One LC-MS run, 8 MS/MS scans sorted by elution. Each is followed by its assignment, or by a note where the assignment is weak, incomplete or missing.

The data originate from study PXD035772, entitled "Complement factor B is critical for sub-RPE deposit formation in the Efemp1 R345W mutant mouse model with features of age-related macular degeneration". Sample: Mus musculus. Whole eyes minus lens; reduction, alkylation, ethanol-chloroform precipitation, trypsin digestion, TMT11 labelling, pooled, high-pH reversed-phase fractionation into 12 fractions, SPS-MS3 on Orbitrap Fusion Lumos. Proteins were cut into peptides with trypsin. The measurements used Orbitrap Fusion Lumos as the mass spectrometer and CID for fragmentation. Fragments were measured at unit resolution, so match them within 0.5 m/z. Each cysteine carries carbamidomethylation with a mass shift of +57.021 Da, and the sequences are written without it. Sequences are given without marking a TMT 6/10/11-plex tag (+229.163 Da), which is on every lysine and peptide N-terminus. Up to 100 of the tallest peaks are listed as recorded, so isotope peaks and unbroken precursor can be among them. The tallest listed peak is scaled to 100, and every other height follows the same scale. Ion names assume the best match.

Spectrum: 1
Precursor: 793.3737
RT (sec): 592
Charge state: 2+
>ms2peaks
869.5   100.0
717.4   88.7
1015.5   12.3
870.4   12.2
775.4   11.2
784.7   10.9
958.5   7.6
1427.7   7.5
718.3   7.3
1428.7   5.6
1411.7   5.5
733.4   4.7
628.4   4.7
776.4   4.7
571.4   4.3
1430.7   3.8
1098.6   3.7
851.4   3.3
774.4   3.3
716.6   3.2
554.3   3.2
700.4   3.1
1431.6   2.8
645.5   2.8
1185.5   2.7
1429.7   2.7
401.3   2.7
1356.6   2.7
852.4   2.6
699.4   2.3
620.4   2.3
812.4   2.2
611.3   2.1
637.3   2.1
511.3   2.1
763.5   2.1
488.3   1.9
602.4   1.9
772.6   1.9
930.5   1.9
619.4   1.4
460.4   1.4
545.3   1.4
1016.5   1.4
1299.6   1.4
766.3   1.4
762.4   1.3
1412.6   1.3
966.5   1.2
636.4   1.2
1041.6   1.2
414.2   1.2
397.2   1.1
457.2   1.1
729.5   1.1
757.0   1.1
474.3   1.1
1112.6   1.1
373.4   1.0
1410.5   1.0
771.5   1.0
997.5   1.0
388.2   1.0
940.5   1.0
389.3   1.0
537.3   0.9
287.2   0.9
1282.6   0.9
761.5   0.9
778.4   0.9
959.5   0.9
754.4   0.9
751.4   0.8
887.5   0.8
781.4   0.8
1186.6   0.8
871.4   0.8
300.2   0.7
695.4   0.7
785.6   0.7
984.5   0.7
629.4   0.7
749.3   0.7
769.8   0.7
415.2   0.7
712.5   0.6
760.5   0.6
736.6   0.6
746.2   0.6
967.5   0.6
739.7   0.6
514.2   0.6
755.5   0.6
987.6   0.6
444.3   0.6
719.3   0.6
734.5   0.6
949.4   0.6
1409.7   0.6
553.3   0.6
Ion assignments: 401.3 = b2; 554.3 = y5-NH3; 571.4 = y5; 611.3 = y6-NH3; 628.4 = y6; 629.4 = y6 isotope; 700.4 = b6-NH3; 717.4 = b6; 718.3 = b6 isotope; 774.4 = b7; 784.7 = parent-H2O(2+); 812.4 = y8; 851.4 = y9-H2O; 869.5 = y9; 958.5 = b9; 959.5 = b9 isotope; 1015.5 = b10; 1016.5 = b10 isotope; 1098.6 = y12; 1185.5 = y13; 1186.6 = y13 isotope; 1411.7 = b14; 1412.6 = b14 isotope
Best candidate: GNSGGDGP[Oxidation]AGPP[Oxidation]GER [0.75] / anything else [0.25]
Precursor neutral mass: 1584.733 Da

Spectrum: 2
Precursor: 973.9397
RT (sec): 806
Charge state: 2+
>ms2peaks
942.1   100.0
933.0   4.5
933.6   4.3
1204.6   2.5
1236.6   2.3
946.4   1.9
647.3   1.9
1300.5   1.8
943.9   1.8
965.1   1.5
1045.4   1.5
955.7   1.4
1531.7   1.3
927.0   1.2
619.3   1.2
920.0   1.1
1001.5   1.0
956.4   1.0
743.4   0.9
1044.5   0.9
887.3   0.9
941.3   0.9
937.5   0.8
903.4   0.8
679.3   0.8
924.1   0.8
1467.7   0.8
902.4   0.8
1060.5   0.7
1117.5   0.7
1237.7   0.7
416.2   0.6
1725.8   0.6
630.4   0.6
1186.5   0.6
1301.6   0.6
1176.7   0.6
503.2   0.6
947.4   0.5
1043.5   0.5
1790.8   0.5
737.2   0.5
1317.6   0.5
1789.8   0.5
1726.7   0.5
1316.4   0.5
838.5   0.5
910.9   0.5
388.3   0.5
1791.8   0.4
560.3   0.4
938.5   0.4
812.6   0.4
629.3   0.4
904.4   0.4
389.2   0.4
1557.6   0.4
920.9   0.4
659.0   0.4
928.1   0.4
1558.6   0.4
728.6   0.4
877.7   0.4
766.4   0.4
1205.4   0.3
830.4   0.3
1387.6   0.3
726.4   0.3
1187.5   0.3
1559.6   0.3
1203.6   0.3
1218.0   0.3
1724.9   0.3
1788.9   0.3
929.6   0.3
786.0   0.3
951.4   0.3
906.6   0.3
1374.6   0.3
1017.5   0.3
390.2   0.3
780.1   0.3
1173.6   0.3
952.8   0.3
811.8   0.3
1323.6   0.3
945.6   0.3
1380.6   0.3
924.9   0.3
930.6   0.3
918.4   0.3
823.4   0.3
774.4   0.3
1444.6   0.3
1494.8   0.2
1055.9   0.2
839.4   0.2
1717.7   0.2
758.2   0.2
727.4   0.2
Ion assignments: 1204.6 = b11; 1205.4 = b11 isotope
Best candidate: GESGSP[Oxidation]GENGSP[Oxidation]GPM[Oxidation]GPR [0.20] / GESGSP[Oxidation]GENGSP[Oxidation]GPMGP[Oxidation]R [0.05] / GESGSP[Oxidation]GENGSP[Oxidation]GP[Oxidation]MGPR [0.05] / anything else [0.70]
Too few site-determining ions to place the modification firmly.
Precursor neutral mass: 1945.865 Da

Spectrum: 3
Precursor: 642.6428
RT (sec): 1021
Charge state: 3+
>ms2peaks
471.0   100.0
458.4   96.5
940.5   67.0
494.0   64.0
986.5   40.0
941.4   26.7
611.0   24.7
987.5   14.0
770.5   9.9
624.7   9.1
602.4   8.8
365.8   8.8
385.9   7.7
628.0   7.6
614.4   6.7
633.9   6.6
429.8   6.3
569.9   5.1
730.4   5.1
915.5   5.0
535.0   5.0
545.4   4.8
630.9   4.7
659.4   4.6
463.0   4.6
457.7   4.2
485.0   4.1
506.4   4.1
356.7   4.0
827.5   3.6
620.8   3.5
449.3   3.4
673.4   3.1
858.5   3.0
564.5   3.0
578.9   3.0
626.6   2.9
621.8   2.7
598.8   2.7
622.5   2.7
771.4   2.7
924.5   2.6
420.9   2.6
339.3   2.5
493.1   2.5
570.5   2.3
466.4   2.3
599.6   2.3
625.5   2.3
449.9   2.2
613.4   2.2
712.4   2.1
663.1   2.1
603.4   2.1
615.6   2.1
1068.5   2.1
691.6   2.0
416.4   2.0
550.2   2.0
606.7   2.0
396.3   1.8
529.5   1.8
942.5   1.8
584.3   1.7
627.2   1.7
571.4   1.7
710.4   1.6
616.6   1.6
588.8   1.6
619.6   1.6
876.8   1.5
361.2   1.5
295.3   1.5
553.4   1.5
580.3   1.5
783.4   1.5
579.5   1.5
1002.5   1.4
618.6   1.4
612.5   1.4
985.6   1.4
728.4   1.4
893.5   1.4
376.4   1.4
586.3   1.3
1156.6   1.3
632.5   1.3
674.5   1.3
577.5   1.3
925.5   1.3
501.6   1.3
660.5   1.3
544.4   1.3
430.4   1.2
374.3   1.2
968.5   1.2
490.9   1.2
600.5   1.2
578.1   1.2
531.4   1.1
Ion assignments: 365.8 = b6(2+); 458.4 = b8(2+); 471.0 = y10(2+); 494.0 = b9(2+); 506.4 = y11(2+); 535.0 = y12(2+); 545.4 = y5; 578.9 = b11(2+); 602.4 = y6 or b4; 659.4 = b5; 660.5 = b5 isotope; 673.4 = y7; 674.5 = y7 isotope; 712.4 = b6-H2O; 730.4 = b6; 770.5 = y8; 771.4 = y8 isotope; 827.5 = y9; 858.5 = b7; 915.5 = b8; 940.5 = y10; 941.4 = y10 isotope; 986.5 = b9; 987.5 = b9 isotope; 1068.5 = y12
Best candidate: DGEAGAQGAP[Oxidation]GPAGP[Oxidation]AGER [0.70] / anything else [0.30]
Precursor neutral mass: 1924.907 Da

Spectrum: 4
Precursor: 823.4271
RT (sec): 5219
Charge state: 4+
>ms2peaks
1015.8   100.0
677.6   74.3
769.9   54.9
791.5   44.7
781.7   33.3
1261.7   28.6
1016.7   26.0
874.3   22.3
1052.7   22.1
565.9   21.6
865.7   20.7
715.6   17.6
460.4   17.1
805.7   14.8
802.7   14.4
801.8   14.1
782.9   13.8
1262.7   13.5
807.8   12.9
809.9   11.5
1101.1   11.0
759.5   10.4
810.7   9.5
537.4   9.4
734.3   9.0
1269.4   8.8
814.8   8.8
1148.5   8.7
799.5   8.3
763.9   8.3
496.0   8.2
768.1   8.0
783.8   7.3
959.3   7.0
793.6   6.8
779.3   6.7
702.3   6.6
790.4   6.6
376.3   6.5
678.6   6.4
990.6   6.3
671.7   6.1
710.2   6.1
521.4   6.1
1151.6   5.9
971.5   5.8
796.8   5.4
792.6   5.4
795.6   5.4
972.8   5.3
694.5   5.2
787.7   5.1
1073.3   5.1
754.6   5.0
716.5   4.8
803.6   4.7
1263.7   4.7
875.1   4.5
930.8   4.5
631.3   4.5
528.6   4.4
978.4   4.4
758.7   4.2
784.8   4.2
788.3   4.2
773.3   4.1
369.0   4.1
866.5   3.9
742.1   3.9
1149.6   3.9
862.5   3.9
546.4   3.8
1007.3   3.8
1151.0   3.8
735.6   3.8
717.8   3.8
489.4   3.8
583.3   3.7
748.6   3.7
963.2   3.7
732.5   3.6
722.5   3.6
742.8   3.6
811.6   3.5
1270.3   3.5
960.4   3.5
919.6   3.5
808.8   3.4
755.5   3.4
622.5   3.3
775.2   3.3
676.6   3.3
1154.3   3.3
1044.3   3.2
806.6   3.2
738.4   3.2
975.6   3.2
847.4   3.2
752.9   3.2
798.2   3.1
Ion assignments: 376.3 = y1; 460.4 = b7(2+); 489.4 = y2; 496.0 = b8(2+); 677.6 = y17(3+); 734.3 = b5; 754.6 = y4; 763.9 = b14-H2O(2+); 768.1 = y20(3+); 781.7 = y12(2+); 791.5 = y21(3+); 809.9 = y13(2+); 862.5 = b6; 865.7 = b16(2+) or y14-NH3(2+); 874.3 = y14(2+); 1015.8 = y17(2+); 1101.1 = y19(2+); 1148.5 = b10; 1149.6 = b10 isotope; 1261.7 = b11; 1262.7 = b11 isotope; 1269.4 = b24(2+)
Best candidate: GM[Oxidation]QGDQGATGLP[Oxidation]GIQGPP[Oxidation]GRAPTDQHIK [0.65] / anything else [0.35]
Precursor neutral mass: 3289.679 Da

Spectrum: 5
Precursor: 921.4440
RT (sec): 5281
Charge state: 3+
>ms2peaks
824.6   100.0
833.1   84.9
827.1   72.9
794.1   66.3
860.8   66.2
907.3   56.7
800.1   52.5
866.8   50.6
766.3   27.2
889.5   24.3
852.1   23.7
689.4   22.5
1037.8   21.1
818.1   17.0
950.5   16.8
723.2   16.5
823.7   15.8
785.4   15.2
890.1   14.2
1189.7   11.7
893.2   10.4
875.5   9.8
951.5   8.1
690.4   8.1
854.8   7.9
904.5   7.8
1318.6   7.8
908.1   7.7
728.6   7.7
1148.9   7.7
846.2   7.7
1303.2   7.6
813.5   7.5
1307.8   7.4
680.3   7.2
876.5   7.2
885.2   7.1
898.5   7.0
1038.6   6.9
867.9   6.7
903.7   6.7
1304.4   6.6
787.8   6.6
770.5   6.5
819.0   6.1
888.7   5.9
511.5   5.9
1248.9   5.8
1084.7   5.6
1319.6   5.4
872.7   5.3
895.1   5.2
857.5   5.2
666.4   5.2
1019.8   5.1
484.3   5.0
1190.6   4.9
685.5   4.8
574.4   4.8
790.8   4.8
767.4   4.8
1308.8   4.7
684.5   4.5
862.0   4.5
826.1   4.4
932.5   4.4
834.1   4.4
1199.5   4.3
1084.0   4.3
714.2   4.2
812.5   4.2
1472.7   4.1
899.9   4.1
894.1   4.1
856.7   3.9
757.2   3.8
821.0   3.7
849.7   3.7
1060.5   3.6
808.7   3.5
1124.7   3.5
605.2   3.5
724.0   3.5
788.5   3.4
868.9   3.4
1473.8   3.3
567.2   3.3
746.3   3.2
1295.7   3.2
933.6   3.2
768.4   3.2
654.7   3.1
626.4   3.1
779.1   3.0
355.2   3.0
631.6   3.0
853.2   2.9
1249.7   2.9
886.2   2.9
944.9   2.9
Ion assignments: 574.4 = b3; 689.4 = b4; 690.4 = b4 isotope; 723.2 = y10(2+); 766.3 = b16(3+); 800.1 = b17(3+); 833.1 = b18(3+); 852.1 = y12(2+); 866.8 = b19(3+); 875.5 = b6; 907.3 = b12(2+); 950.5 = y8; 951.5 = y8 isotope; 1037.8 = y16(2+); 1060.5 = b8; 1189.7 = b9; 1190.6 = b9 isotope; 1307.8 = y9; 1308.8 = y9 isotope; 1318.6 = b10; 1319.6 = b10 isotope
Best candidate: NTEDGEGQEEHKPQEETVTF [0.99]
Precursor neutral mass: 2761.310 Da; Order not fixed by the main ion series: N1-E3, G5-E6, G7-Q8, P13-E16

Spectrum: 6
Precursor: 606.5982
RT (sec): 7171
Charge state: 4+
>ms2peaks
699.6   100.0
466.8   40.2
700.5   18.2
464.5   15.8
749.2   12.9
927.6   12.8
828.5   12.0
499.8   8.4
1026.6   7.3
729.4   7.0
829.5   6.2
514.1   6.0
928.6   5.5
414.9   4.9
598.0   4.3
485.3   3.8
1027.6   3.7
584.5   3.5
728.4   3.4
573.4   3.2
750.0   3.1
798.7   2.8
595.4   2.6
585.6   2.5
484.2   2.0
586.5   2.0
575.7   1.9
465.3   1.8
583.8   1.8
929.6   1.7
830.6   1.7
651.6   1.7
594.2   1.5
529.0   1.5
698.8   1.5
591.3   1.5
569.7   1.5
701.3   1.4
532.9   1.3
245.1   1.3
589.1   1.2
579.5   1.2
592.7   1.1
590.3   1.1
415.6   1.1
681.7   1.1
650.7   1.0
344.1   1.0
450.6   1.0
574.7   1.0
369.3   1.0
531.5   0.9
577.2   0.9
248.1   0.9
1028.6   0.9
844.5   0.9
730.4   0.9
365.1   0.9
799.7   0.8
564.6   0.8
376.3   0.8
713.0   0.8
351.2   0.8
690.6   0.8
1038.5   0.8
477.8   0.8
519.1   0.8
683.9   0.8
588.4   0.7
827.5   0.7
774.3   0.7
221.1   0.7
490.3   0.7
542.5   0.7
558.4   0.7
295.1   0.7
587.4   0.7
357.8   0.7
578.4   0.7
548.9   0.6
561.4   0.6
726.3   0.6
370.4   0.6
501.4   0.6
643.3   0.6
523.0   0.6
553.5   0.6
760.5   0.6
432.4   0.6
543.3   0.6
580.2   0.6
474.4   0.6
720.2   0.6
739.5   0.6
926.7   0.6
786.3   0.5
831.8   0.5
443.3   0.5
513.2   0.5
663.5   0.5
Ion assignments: 485.3 = b3; 584.5 = b4; 699.6 = b5; 700.5 = b5 isotope; 828.5 = b6; 829.5 = b6 isotope; 927.6 = b7; 928.6 = b7 isotope; 1026.6 = b8; 1027.6 = b8 isotope
Best candidate: VGVVDEVVPEDQVHSKAR selected as M+2 [0.70] / VGVVDEVVPEDQ[Deamidated]VHSKAR selected as M+1 [0.05] / anything else [0.25]
The extra dalton could be deamidation or an isotope peak.
Precursor neutral mass: 2422.364 Da (M+2 peak)

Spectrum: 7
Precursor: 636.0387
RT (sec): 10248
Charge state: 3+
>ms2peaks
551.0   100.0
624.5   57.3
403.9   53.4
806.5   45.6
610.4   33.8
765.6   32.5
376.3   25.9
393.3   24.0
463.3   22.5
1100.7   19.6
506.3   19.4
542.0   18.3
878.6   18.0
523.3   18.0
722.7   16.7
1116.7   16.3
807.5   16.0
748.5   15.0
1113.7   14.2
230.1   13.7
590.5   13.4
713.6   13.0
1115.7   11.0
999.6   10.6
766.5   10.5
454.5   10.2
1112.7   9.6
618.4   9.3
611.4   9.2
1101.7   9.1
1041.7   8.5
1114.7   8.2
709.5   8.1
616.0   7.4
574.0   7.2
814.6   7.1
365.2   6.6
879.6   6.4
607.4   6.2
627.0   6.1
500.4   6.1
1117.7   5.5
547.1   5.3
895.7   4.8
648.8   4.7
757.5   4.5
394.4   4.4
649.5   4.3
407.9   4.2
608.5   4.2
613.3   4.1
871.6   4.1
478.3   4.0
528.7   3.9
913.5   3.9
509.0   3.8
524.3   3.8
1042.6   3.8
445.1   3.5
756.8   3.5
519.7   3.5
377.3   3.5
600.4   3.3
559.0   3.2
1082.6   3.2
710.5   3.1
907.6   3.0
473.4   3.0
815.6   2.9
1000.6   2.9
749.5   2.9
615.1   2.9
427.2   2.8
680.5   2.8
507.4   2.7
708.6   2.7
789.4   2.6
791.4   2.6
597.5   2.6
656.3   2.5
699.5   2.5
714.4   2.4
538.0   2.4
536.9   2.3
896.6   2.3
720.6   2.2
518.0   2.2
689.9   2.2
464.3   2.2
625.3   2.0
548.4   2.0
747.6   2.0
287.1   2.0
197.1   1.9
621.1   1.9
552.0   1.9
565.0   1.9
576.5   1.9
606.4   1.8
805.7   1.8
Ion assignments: 376.3 = y1; 377.3 = y1 isotope; 403.9 = y5(2+); 454.5 = y6(2+); 463.3 = y2; 464.3 = y2 isotope; 542.0 = b8-H2O(2+); 551.0 = b8(2+); 590.5 = b9-H2O(2+); 597.5 = y9(2+); 600.4 = b3; 610.4 = y3; 611.4 = y3 isotope; 709.5 = y4; 710.5 = y4 isotope; 713.6 = b11-H2O(2+) or b4; 722.7 = b11(2+); 806.5 = y5; 807.5 = y5 isotope; 814.6 = b5; 815.6 = b5 isotope; 871.6 = b6; 907.6 = y6; 999.6 = b7; 1000.6 = b7 isotope; 1082.6 = b8-H2O; 1100.7 = b8; 1101.7 = b8 isotope
Best candidate: LEQLTGQTPVFSK [0.99]
Precursor neutral mass: 1905.094 Da; Order not fixed by the main ion series: L1-Q3

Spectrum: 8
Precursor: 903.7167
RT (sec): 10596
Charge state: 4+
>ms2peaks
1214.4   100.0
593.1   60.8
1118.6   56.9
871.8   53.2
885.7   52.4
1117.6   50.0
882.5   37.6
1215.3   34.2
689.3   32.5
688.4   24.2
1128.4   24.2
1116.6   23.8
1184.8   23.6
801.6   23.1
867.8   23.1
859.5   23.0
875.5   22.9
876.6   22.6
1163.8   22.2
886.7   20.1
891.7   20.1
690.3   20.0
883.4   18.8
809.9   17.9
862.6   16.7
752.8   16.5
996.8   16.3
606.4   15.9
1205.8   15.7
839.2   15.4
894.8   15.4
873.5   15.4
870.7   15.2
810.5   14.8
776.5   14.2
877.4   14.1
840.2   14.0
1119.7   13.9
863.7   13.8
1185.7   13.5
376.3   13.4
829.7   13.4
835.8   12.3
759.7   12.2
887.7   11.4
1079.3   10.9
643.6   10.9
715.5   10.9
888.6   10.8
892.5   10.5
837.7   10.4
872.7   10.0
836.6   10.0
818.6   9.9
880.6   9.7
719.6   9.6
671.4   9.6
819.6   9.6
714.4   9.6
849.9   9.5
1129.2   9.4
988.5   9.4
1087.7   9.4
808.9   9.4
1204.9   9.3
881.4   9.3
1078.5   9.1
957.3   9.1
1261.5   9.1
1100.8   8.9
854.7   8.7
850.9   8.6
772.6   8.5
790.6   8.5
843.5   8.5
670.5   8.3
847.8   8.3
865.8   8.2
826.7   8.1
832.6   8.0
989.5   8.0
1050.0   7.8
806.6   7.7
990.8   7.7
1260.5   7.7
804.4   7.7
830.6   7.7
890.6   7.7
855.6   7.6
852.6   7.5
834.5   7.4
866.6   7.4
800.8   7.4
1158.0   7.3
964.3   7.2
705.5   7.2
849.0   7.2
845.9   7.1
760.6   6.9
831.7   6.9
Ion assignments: 376.3 = y1; 593.1 = y9(2+); 606.4 = y3; 705.5 = y4; 834.5 = y5; 873.5 = y6-H2O; 891.7 = y6; 892.5 = y6 isotope; 1050.0 = b17(2+); 1078.5 = b18(2+); 1087.7 = y8; 1163.8 = b20(2+); 1184.8 = y9; 1185.7 = y9 isotope; 1214.4 = b21(2+)
Best candidate: SPSWISASM[Oxidation]TEPLEHAEGVATPPVGEVTEK selected as M+1 [0.65] / SPSWISASMTEP[Oxidation]LEHAEGVATPPVGEVTEK selected as M+1 [0.25] / SP[Oxidation]SWISASMTEPLEHAEGVATPPVGEVTEK selected as M+1 [0.10]
Too few site-determining ions to place the modification firmly.
Precursor neutral mass: 3610.838 Da (M+1 peak)